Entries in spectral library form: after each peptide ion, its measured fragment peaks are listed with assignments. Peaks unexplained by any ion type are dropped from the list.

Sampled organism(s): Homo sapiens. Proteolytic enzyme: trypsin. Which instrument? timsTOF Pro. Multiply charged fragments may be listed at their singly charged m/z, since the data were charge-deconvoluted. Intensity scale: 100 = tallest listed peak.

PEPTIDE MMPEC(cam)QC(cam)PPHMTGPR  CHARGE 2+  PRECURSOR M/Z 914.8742
329.194 ... 3 = y3
430.242 ... 5 = y4
561.284 ... 3 = y5
726.306 ... 3 = y12-18^2
892.446 ... 21 = y8
937.306 ... 7 = b7
1052.488 ... 3 = y9
1180.538 ... 4 = y10
1340.569 ... 4 = y11
1548.642 ... 5 = y13-18
1566.664 ... 56 = y13
1828.747 ... 100 = p
Confidence in the match: 0.99

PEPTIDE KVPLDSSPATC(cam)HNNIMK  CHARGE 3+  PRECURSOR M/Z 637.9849
278.151 ... 2 = y2
413.203 ... 2 = internal PLDS
500.238 ... 3 = y8-18^2
619.323 ... 3 = y5
727.399 ... 2 = b7
756.382 ... 4 = y6
916.427 ... 1 = y7
1017.457 ... 2 = y8
1167.535 ... 1 = y10-18
1185.554 ... 10 = y10
1272.590 ... 4 = y11
1359.619 ... 3 = y12
1474.648 ... 11 = y13
1521.727 ... 1 = b14
1587.733 ... 6 = y14
1684.783 ... 100 = y15
1766.838 ... 2 = y16-17
1783.854 ... 8 = y16
1911.945 ... 28 = p
Confidence in the match: 0.99

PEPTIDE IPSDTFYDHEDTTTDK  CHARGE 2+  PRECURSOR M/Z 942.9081
413.201 ... 1 = b4
514.255 ... 2 = b5
565.282 ... 1 = y5
680.311 ... 1 = y6
809.355 ... 1 = y7
837.844 ... 1 = y14^2
946.414 ... 2 = y8
1738.716 ... 1 = b15
1753.724 ... 2 = y15-18
1771.735 ... 9 = y15
1884.821 ... 100 = p
Confidence in the match: 0.99

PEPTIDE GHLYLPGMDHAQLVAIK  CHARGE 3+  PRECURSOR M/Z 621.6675
308.171 ... 22 = b3
430.298 ... 12 = y4
471.236 ... 16 = b4
538.205 ... 6 = internal PGMDH
543.383 ... 9 = y5
584.315 ... 31 = b5
660.811 ... 9 = b12^2
671.447 ... 14 = y6
738.390 ... 6 = b7
742.482 ... 23 = y7
879.546 ... 16 = y8
1182.637 ... 11 = y11
1261.689 ... 6 = y12-18
1279.687 ... 100 = y12
1392.762 ... 11 = y13
1433.701 ... 24 = b13
1532.769 ... 11 = b14
1555.834 ... 28 = y14
1668.916 ... 16 = y15
1862.998 ... 57 = p
Confidence in the match: 0.99